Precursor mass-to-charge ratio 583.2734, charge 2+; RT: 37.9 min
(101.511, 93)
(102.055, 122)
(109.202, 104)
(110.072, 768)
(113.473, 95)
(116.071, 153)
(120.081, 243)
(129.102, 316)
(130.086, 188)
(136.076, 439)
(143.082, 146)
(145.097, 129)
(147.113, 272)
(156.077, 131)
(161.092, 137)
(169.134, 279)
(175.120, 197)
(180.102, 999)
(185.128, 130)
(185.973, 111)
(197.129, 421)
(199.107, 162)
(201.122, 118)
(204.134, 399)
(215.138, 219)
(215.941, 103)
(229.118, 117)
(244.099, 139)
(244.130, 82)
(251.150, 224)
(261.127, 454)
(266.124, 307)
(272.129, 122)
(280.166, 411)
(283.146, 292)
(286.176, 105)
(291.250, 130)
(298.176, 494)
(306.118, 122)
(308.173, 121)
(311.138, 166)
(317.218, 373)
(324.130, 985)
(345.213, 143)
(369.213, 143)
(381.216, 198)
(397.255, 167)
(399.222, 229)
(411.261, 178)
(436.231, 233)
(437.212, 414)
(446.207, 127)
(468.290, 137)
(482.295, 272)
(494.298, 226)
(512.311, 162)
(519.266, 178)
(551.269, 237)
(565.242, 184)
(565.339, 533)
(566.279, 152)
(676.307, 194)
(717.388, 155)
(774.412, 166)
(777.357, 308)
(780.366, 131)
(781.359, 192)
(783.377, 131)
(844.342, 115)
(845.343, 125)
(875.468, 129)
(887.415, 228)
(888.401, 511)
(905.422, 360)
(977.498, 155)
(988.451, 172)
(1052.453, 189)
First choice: IM(+15.99)QTDEDIGK
Chance of being right: 55%
Could also be: IM(+15.99)QSDEEIGK, 40%
What each peak is for the leading candidate:
147.113 → y1
204.134 → y2
317.218 → y3
777.357 → y7
905.422 → y8
1052.453 → y9
261.127 → b2
129.102 → y1-H2O
130.086 → y1-NH3
887.415 → y8-H2O
888.401 → y8-NH3
988.451 → y9-CH4SO
197.129 → b2-CH4SO
102.055 → imm. E

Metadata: Digest: trypsin. Method used for fragmentation: HCD.